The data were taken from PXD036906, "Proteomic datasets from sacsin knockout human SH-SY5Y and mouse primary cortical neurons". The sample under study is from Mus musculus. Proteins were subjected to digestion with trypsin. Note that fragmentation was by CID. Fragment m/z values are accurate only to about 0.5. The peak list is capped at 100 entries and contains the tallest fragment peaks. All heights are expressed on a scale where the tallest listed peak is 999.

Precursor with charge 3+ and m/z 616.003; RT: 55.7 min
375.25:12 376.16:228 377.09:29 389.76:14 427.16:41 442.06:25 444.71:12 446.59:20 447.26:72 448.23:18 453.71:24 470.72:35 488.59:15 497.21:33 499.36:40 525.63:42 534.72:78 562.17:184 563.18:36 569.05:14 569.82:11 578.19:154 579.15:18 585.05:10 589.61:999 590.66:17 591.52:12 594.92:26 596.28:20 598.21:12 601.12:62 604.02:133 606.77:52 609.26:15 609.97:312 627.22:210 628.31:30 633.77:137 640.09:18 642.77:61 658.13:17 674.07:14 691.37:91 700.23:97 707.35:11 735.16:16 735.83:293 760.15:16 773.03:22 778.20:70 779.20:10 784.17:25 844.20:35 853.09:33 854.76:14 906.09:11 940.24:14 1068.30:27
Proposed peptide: [+229.1629]-GLVQPESQSEDAK[+229.1629]
Probability: 99%
Mods: a TMT 6/10/11-plex tag on the N-terminus and a TMT 6/10/11-plex tag on K13; Molecular formula: C73[13C]8H134N18[15N]2O28; Monoisotopic mass: 1844.9886 Da; Matched intensity: 50%; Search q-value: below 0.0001; Species: Mus musculus; Precursor neutral mass: 1844.987 Da; Residues the ladder does not order: G1-V3, P5-E6
Assignments:
b12(2+) 735.83
y1 376.16
b4 627.22
y3 562.17
b9(2+) 578.19
b10-H2O(2+) 633.77
b11(2+) 700.23
y4 or b11-H2O(2+) 691.37
b8(2+) 534.72
y2 447.26
y5 778.20
b10(2+) 642.77
b8-H2O(2+) 525.63
b6(2+) 427.16
b3 499.36
y3 iso1 563.18
b7(2+) 470.72
y7(2+) 497.21
b4 iso1 628.31
y1 iso1 377.09
b8 1068.30
y6(2+) 453.71
y2 iso1 448.23
y5 iso1 779.20